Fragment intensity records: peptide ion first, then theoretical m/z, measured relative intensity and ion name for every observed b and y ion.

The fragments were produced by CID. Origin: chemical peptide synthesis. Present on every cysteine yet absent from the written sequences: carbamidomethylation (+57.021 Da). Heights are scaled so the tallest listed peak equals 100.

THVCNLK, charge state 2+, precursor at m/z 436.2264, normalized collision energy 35
peak 147.113 3 = y1;
peak 239.114 48 = b2;
peak 249.610 1 = b4++;
peak 260.197 3 = y2;
peak 267.639 1 = y4++;
peak 317.173 1 = y5++;
peak 338.182 16 = b3;
peak 363.174 7 = b6++;
peak 374.240 6 = y3;
peak 385.703 41 = y6++;
peak 498.213 3 = b4;
peak 534.270 27 = y4;
peak 612.256 4 = b5;
peak 633.339 100 = y5;
peak 725.340 10 = b6;
peak 770.398 1 = y6

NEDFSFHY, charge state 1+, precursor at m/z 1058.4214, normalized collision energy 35
peak 319.140 17 = y2;
peak 359.120 2 = b3;
peak 466.208 11 = y3;
peak 506.188 3 = b4;
peak 553.241 14 = y4;
peak 593.220 2 = b5;
peak 700.309 39 = y5;
peak 740.289 8 = b6;
peak 815.336 28 = y6;
peak 877.348 100 = b7;
peak 944.378 5 = y7

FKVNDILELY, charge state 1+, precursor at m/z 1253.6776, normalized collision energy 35
peak 375.239 1 = b3;
peak 424.208 1 = y3;
peak 489.282 2 = b4;
peak 537.292 1 = y4;
peak 604.309 7 = b5;
peak 650.376 1 = y5;
peak 717.393 16 = b6;
peak 765.403 1 = y6;
peak 830.477 19 = b7;
peak 879.446 1 = y7;
peak 959.520 36 = b8;
peak 978.514 1 = y8;
peak 1072.604 100 = b9

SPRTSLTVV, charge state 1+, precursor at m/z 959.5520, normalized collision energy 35
peak 318.202 1 = y3;
peak 341.193 8 = b3;
peak 431.286 1 = y4;
peak 442.241 5 = b4;
peak 518.318 1 = y5;
peak 529.273 6 = b5;
peak 619.366 1 = y6;
peak 642.357 11 = b6;
peak 743.405 20 = b7;
peak 775.467 100 = y7;
peak 842.473 74 = b8;
peak 872.520 13 = y8

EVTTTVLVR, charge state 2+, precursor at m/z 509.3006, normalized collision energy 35
peak 175.119 22 = y1;
peak 229.118 8 = b2;
peak 274.187 34 = y2;
peak 294.197 1 = y5++;
peak 330.166 3 = b3;
peak 344.721 2 = y6++;
peak 387.271 100 = y3;
peak 395.245 26 = y7++;
peak 431.214 1 = b4;
peak 444.779 1 = y8++;
peak 486.340 36 = y4;
peak 532.261 3 = b5;
peak 587.388 33 = y5;
peak 631.330 3 = b6;
peak 688.435 16 = y6;
peak 744.414 4 = b7;
peak 789.483 36 = y7;
peak 843.482 3 = b8;
peak 888.551 1 = y8

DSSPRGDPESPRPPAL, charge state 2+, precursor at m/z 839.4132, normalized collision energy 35
peak 290.098 1 = b3;
peak 300.192 1 = y3;
peak 387.151 1 = b4;
peak 397.245 5 = y4;
peak 471.202 1 = b9++;
peak 482.267 1 = y9++;
peak 543.252 1 = b5;
peak 553.346 1 = y5;
peak 563.244 1 = b11++;
peak 568.291 1 = y11++;
peak 600.274 18 = b6;
peak 641.295 3 = b12++;
peak 646.341 1 = y12++;
peak 650.398 5 = y6;
peak 694.868 4 = y13++;
peak 715.301 69 = b7;
peak 737.430 14 = y7;
peak 738.347 7 = b14++;
peak 738.384 7 = y14++;
peak 773.866 17 = b15++;
peak 781.900 100 = y15++;
peak 812.353 1 = b8;
peak 866.473 1 = y8;
peak 941.396 7 = b9;
peak 963.526 80 = y9;
peak 1028.428 6 = b10;
peak 1078.553 1 = y10;
peak 1125.481 1 = b11;
peak 1135.574 2 = y11;
peak 1281.582 1 = b12;
peak 1291.675 1 = y12;
peak 1378.635 1 = b13;
peak 1388.728 1 = y13;
peak 1546.724 1 = b15

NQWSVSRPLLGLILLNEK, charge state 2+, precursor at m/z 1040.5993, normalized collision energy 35
peak 390.198 36 = y3;
peak 429.188 14 = b3;
peak 503.282 33 = y4;
peak 506.824 2 = y9++;
peak 516.220 10 = b4;
peak 563.366 7 = y10++;
peak 591.325 2 = b10++;
peak 615.289 6 = b5;
peak 616.366 50 = y5;
peak 619.836 25 = b11++;
peak 676.378 57 = b12++;
peak 702.321 2 = b6;
peak 729.451 23 = y6;
peak 732.920 35 = b13++;
peak 733.459 35 = y13++;
peak 782.993 7 = y14++;
peak 789.462 24 = b14++;
peak 826.509 17 = y15++;
peak 842.535 12 = y7;
peak 846.004 9 = b15++;
peak 858.422 78 = b7;
peak 899.556 49 = y8;
peak 903.025 21 = b16++;
peak 919.549 45 = y16++;
peak 955.474 22 = b8;
peak 967.547 38 = b17++;
peak 1012.640 80 = y9;
peak 1068.558 21 = b9;
peak 1125.724 3 = y10;
peak 1181.643 62 = b10;
peak 1222.777 54 = y11;
peak 1238.664 13 = b11;
peak 1351.748 47 = b12;
peak 1378.878 18 = y12;
peak 1464.832 97 = b13;
peak 1465.910 100 = y13;
peak 1564.979 5 = y14;
peak 1577.916 51 = b14;
peak 1652.010 15 = y15;
peak 1691.000 56 = b15;
peak 1805.043 14 = b16;
peak 1838.090 23 = y16;
peak 1934.086 4 = b17

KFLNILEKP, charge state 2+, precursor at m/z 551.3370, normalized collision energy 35
peak 244.166 10 = y2;
peak 252.152 1 = b4++;
peak 276.171 4 = b2;
peak 300.192 1 = y5++;
peak 357.213 4 = y6++;
peak 365.237 2 = b6++;
peak 373.208 4 = y3;
peak 389.255 5 = b3;
peak 413.755 2 = y7++;
peak 486.292 21 = y4;
peak 487.289 7 = y8++;
peak 493.805 15 = b8++;
peak 503.298 15 = b4;
peak 599.376 12 = y5;
peak 616.382 19 = b5;
peak 713.419 12 = y6;
peak 729.466 32 = b6;
peak 826.503 20 = y7;
peak 858.508 100 = b7;
peak 973.572 41 = y8;
peak 986.603 80 = b8

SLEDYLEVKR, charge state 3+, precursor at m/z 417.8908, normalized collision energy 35
peak 152.111 1 = y2++;
peak 175.119 2 = y1;
peak 201.123 100 = b2;
peak 266.166 3 = y4++;
peak 303.214 1 = y2;
peak 322.708 3 = y5++;
peak 330.166 7 = b3;
peak 402.282 4 = y3;
peak 404.240 30 = y6++;
peak 445.193 4 = b4;
peak 531.325 3 = y4;
peak 539.277 1 = b9++;
peak 582.817 21 = y9++;
peak 608.256 1 = b5;
peak 644.409 2 = y5;
peak 721.340 2 = b6;
peak 807.472 1 = y6;
peak 850.383 1 = b7;
peak 922.499 1 = y7;
peak 949.451 1 = b8

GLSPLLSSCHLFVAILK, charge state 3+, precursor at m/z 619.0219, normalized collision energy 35
peak 187.144 1 = y3++;
peak 258.145 11 = b3;
peak 260.197 1 = y2;
peak 272.197 1 = y5++;
peak 345.731 1 = y6++;
peak 355.198 1 = b4;
peak 373.281 1 = y3;
peak 402.273 1 = y7++;
peak 444.318 1 = y4;
peak 468.282 2 = b5;
peak 470.803 1 = y8++;
peak 543.386 3 = y5;
peak 550.818 4 = y9++;
peak 581.366 4 = b6;
peak 583.305 1 = b11++;
peak 594.334 8 = y10++;
peak 637.850 11 = y11++;
peak 668.398 2 = b7;
peak 690.455 2 = y6;
peak 694.392 8 = y12++;
peak 741.892 1 = b14++;
peak 750.934 12 = y13++;
peak 755.430 1 = b8;
peak 798.434 2 = b15++;
peak 799.460 100 = y14++;
peak 803.539 2 = y7;
peak 842.976 90 = y15++;
peak 899.518 1 = y16++;
peak 915.460 1 = b9;
peak 940.598 1 = y8;
peak 1052.519 1 = b10;
peak 1100.629 1 = y9;
peak 1187.661 1 = y10;
peak 1312.672 1 = b12

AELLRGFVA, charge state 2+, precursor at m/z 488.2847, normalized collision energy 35
peak 189.123 13 = y2;
peak 201.087 13 = b2;
peak 275.161 1 = y5++;
peak 292.182 1 = b5++;
peak 314.171 7 = b3;
peak 320.692 1 = b6++;
peak 336.192 1 = y3;
peak 388.245 17 = y7++;
peak 393.213 4 = y4;
peak 394.227 9 = b7++;
peak 427.255 3 = b4;
peak 443.761 100 = b8++;
peak 452.766 3 = y8++;
peak 549.314 10 = y5;
peak 583.356 12 = b5;
peak 640.378 2 = b6;
peak 662.398 15 = y6;
peak 775.482 25 = y7;
peak 787.446 33 = b7;
peak 886.515 7 = b8;
peak 904.525 1 = y8

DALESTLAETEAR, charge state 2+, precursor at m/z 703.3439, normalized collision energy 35
peak 246.156 7 = y2;
peak 300.155 8 = b3;
peak 375.199 14 = y3;
peak 395.209 1 = y7++;
peak 429.198 15 = b4;
peak 445.733 1 = y8++;
peak 476.246 34 = y4;
peak 489.249 1 = y9++;
peak 516.230 8 = b5;
peak 553.770 2 = y10++;
peak 605.289 45 = y5;
peak 610.312 19 = y11++;
peak 617.278 11 = b6;
peak 645.830 1 = y12++;
peak 676.326 100 = y6;
peak 730.362 28 = b7;
peak 789.410 29 = y7;
peak 801.399 24 = b8;
peak 890.458 18 = y8;
peak 930.441 19 = b9;
peak 977.490 41 = y9;
peak 1031.489 11 = b10;
peak 1106.532 23 = y10;
peak 1160.532 6 = b11;
peak 1219.616 1 = y11;
peak 1231.569 5 = b12

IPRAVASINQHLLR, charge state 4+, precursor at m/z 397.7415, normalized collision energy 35
peak 144.605 1 = y2++;
peak 175.119 1 = y1;
peak 184.126 1 = b3++;
peak 201.147 1 = y3++;
peak 211.144 1 = b2;
peak 219.645 1 = b4++;
peak 260.821 1 = y6+++;
peak 269.179 2 = b5++;
peak 269.677 2 = y4++;
peak 288.203 1 = y2;
peak 298.515 1 = y7+++;
peak 304.698 1 = b6++;
peak 327.526 1 = y8+++;
peak 348.214 1 = b7++;
peak 351.205 2 = y9+++;
peak 367.245 1 = b3;
peak 384.228 1 = y10+++;
peak 390.727 3 = y6++;
peak 396.560 1 = b11+++;
peak 401.287 1 = y3;
peak 404.756 1 = b8++;
peak 438.282 1 = b4;
peak 447.269 2 = y7++;
peak 459.941 3 = y12+++;
peak 461.777 1 = b9++;
peak 492.292 100 = y13+++;
peak 526.304 8 = y9++;
peak 537.351 2 = b5;
peak 538.346 2 = y4;
peak 575.838 1 = y10++;
peak 594.336 1 = b11++;
peak 608.388 1 = b6;
peak 611.357 1 = y11++;
peak 650.878 1 = b12++;
peak 666.405 1 = y5;
peak 689.407 1 = y12++;
peak 695.420 1 = b7;
peak 707.420 1 = b13++;
peak 780.448 1 = y6;
peak 922.547 1 = b9;
peak 980.564 1 = y8

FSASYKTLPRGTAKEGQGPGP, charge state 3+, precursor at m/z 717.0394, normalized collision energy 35
peak 235.108 4 = b2;
peak 270.145 14 = y3;
peak 306.145 1 = b3;
peak 327.166 10 = y4;
peak 385.196 1 = y8++;
peak 393.177 3 = b4;
peak 393.195 3 = b7++;
peak 455.225 2 = y5;
peak 471.238 1 = y10++;
peak 498.263 1 = b9++;
peak 499.749 1 = y11++;
peak 512.246 6 = y6;
peak 556.240 5 = b5;
peak 576.314 12 = b10++;
peak 577.799 2 = y12++;
peak 604.825 5 = b11++;
peak 626.326 31 = y13++;
peak 641.289 8 = y7;
peak 655.349 7 = b12++;
peak 682.868 34 = y14++;
peak 684.335 8 = b6;
peak 690.867 8 = b13++;
peak 733.392 98 = y15++;
peak 754.915 7 = b14++;
peak 769.384 5 = y8;
peak 785.383 6 = b7;
peak 797.439 72 = y16++;
peak 819.436 12 = b15++;
peak 840.421 3 = y9;
peak 847.947 9 = b16++;
peak 878.971 83 = y17++;
peak 898.467 11 = b8;
peak 911.976 48 = b17++;
peak 922.487 99 = y18++;
peak 940.487 72 = b18++;
peak 941.469 11 = y10;
peak 958.005 100 = y19++;
peak 989.013 2 = b19++;
peak 995.520 2 = b9;
peak 998.490 9 = y11;
peak 1001.521 34 = y20++;
peak 1017.524 15 = b20++;
peak 1151.621 1 = b10;
peak 1154.591 1 = y12;
peak 1208.642 1 = b11;
peak 1251.644 4 = y13;
peak 1309.690 1 = b12;
peak 1364.728 1 = y14;
peak 1380.727 1 = b13;
peak 1465.776 1 = y15;
peak 1508.822 1 = b14;
peak 1593.871 1 = y16;
peak 1637.865 1 = b15